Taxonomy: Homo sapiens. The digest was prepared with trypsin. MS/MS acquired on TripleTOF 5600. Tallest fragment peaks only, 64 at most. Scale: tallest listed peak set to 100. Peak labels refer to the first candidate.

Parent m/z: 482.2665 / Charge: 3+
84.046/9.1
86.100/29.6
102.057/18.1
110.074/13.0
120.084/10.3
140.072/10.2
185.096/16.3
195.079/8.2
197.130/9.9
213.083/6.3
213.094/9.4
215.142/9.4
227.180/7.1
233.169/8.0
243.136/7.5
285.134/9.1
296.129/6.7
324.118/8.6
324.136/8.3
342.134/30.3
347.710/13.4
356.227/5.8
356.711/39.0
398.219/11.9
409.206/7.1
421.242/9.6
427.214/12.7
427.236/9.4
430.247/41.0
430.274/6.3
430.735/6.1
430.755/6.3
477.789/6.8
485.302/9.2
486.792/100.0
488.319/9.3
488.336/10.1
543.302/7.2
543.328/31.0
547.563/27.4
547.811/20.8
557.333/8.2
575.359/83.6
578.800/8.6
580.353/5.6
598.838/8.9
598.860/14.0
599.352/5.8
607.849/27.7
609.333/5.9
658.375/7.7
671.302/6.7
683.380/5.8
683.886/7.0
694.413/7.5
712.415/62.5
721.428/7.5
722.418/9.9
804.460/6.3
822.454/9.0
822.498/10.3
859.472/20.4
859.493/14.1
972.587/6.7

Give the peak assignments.
84.05 (imm. E-H2O), 102.06 (a1), 110.07 (imm. H), 120.08 (imm. F), 213.08 (b2-H2O), 215.14 (internal EI-CO), 243.14 (internal EI), 285.13 (internal FH), 342.13 (b3-H2O), 347.71 (y6-H2O++), 356.71 (y6++), 398.22 (internal LFH), 421.24 (y7-H2O++), 430.25 (y7++), 477.79 (y8-H2O++), 486.79 (y8++), 488.32 (y4), 543.33 (y9++), 557.33 (y5-H2O), 575.36 (y5), 598.84 (y10-H2O++), 607.85 (y10++), 658.38 (y11++), 694.41 (y6-H2O), 712.42 (y6), 859.47 (y7), 972.59 (y8)

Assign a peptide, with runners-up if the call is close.
ETEILFHSSLLR [very high, 99%]

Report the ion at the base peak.
The ion observed at m/z 486.792 is y8++. It represents the last 8 residues (LFHSSLLR), charge 2+.

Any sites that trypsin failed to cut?
None were missed.

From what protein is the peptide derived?
Nucleolar protein 6 (NOL6, Q9H6R4), residues 74 to 85.